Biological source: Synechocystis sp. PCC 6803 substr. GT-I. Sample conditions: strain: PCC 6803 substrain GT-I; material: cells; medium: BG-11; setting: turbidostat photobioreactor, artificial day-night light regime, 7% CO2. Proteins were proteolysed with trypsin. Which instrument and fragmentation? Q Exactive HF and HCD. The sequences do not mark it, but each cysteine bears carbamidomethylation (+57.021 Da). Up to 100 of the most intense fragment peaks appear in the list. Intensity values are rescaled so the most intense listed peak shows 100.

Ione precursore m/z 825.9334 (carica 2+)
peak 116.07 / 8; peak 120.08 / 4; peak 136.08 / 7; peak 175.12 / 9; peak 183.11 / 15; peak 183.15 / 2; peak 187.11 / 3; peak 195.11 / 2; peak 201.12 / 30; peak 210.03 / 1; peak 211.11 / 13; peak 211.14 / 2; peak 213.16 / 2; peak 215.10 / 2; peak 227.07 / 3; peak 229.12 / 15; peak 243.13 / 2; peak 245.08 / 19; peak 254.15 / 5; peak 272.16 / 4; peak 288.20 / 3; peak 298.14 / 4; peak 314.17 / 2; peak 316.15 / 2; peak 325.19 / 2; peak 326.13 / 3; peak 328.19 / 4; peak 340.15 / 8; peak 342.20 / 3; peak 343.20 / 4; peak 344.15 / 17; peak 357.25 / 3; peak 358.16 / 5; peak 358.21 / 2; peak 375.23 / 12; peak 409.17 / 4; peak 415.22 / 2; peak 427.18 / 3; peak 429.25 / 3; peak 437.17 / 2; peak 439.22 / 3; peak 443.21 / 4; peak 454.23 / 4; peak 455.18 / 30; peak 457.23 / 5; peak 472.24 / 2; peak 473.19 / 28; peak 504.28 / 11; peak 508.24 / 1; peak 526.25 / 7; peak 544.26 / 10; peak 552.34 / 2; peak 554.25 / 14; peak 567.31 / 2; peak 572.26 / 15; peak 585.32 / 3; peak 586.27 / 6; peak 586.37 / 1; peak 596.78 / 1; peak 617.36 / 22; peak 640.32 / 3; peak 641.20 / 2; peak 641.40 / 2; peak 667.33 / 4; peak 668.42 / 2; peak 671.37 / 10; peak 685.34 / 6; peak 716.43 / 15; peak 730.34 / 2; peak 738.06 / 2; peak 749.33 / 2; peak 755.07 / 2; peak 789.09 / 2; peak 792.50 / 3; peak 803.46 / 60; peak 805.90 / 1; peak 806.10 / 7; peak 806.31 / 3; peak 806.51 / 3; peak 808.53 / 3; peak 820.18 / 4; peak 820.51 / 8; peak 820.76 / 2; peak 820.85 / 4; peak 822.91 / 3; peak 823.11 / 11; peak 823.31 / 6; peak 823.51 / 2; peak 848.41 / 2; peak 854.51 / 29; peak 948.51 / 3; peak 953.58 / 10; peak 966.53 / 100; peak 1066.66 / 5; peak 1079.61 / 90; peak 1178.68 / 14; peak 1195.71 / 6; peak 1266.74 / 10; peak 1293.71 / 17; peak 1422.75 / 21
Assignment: EVEDVLYSVLESIR
Probability correct: 0.99
Other possibilities: none close
Modified residues: none
Chemical formula: C73H119N17O26
Calculated monoisotopic mass: 1649.8512 Da
Bonds covered: 12 of 13
Neutral mass: 1649.852 Da
Order not fixed by the main ion series: E1-V2
Interpreted peaks: 136.08 (imm(Y)), 175.12 (y1), 187.11 (SV internal), 201.12 (a2), 211.11 (b2-H2O), 213.16 (VL internal), 215.10 (DV internal), 227.07 (ED-H2O internal), 229.12 (b2), 243.13 (LE internal), 245.08 (ED internal), 288.20 (y2), 326.13 (VED-H2O internal), 328.19 (DVL internal), 340.15 (b3-H2O), 342.20 (VLE internal), 344.15 (VED internal), 358.16 (b3), 358.21 (y3-NH3), 375.23 (y3), 443.21 (VEDV internal), 455.18 (b4-H2O), 457.23 (EDVL internal), 473.19 (b4), 504.28 (y4), 544.26 (a5), 554.25 (b5-H2O), 572.26 (b5), 617.36 (y5), 667.33 (b6-H2O), 685.34 (b6), 716.43 (y6), 803.46 (y7), 848.41 (b7), 948.51 (y8-H2O), 966.53 (y8), 1079.61 (y9), 1178.68 (y10), 1293.71 (y11), 1422.75 (y12)
Likely interfering peptide: ISAIAELVPVLEAVAR [z=2] - 272.16 (b3), 585.32 (b6), 854.51 (y8), 953.58 (y9), 1066.66 (y10), 1195.71 (y11), 1266.74 (y12)